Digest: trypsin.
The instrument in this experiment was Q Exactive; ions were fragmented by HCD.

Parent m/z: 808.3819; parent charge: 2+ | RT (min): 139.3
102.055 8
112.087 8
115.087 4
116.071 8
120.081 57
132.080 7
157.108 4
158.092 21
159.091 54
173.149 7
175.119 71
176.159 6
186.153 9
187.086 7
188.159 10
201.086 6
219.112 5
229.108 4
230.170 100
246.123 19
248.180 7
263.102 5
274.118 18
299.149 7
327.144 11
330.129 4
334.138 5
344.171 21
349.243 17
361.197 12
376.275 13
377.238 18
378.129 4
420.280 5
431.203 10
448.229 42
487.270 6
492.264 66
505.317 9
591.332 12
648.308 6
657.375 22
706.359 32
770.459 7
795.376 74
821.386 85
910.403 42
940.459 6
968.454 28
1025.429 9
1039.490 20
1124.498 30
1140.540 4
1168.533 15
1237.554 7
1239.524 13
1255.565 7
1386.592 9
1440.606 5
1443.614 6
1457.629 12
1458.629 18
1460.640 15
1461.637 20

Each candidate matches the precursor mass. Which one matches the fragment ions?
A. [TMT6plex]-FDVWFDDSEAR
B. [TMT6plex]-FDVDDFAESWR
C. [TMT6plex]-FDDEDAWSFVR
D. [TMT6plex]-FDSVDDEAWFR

Option: B; peptide: [TMT6plex]-FDVDDFAESWR. The counts of b and y ions that match are 8 for A, 18 for B, 5 for C and 5 for D.

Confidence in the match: 99%
Annotated peaks: 175.119 y1, 361.197 y2, 448.229 y3, 648.308 y5, 795.376 y6, 910.403 y7, 1025.429 y8, 1124.498 y9, 1239.524 y10, 377.238 b1, 492.264 b2, 591.332 b3, 706.359 b4, 821.386 b5, 968.454 b6, 1039.490 b7, 1168.533 b8, 1255.565 b9, 157.108 y1-H2O, 158.092 y1-NH3, 344.171 y2-NH3, 431.203 y3-NH3, 1237.554 b9-H2O, 349.243 a1, 940.459 a6, 1140.540 a8, 201.086 int AE, 219.112 int FA, 246.123 int SW-CO, 263.102 int DF, 274.118 int SW, 330.129 int DVD, 334.138 int DFA, 378.129 int DDF, 102.055 imm E, 112.087 imm R-NH3, 120.081 imm F, 159.091 imm W, 230.170 tag ion